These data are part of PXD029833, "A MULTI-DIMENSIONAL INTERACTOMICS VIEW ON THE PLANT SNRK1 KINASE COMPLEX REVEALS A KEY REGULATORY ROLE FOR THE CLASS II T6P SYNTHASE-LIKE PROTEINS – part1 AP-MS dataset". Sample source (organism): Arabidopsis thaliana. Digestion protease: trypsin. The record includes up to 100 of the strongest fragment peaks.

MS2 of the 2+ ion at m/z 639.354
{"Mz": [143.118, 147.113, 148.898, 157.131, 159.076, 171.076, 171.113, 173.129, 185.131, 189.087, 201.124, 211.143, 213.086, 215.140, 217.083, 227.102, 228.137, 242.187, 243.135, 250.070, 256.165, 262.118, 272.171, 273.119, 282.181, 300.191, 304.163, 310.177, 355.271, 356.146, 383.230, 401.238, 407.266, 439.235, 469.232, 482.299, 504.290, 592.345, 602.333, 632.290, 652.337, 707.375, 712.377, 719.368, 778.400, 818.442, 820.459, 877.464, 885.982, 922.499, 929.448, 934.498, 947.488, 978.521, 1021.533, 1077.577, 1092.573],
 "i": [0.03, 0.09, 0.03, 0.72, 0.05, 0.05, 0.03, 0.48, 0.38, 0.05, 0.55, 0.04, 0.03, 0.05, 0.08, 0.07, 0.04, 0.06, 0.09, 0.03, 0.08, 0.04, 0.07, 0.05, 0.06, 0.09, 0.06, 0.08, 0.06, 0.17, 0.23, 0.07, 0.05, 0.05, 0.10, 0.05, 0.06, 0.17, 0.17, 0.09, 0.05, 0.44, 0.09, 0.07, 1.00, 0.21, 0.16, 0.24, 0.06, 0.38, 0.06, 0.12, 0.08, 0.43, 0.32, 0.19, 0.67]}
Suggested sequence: SLVTVPEEIYK, near certain
Mods: none
Explained intensity: 43%
Bonds covered: 6 of 10
Labelled peaks: y1 147.113; y2 310.177; y6 778.400; y7 877.464; y7^2+ 439.235; y8 978.521; y9 1077.577; b2 201.124; b3 300.191; b4 401.238; b3-18 282.181; b4-18 383.230; b5-18 482.299; a2 173.129; internal-PEE 356.146; internal-PEEI 469.232; internal-PEEIY 632.290
Likely also present: AIASNIDANFLK [z=2] - b3 256.165; y3 407.266; y5 592.345; y6 707.375; y7 820.459; y8 934.498; y9 1021.533; y10 1092.573